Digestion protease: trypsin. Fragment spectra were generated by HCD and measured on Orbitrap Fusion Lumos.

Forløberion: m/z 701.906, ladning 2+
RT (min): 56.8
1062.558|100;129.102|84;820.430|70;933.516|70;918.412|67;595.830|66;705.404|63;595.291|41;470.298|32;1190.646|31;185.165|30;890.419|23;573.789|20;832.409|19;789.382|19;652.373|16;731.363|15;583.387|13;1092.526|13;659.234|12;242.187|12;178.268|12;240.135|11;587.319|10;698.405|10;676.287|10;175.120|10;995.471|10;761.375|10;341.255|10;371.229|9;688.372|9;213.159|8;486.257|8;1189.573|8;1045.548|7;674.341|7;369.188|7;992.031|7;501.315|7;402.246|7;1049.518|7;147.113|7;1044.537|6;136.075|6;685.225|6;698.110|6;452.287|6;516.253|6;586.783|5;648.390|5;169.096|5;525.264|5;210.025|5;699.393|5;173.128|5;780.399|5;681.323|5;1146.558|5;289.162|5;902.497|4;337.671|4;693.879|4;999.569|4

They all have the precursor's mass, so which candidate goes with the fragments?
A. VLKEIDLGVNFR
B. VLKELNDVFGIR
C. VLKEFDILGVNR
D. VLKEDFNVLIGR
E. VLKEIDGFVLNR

E

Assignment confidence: 99%
Fragment ions: 175.12: y1; 289.16: y2; 402.25: y3; 501.32: y4; 705.40: y6; 820.43: y7; 933.52: y8; 1062.56: y9; 1190.65: y10; 595.83: y10²⁺; 652.37: y11²⁺; 213.16: b2; 341.26: b3; 470.30: b4; 583.39: b5; 698.41: b6; 902.50: b8; 688.37: y6-NH3; 587.32: y10-NH3²⁺; 452.29: b4-H2O; 185.17: a2; 242.19: LK internal; 371.23: LKE internal; 486.26: KEID internal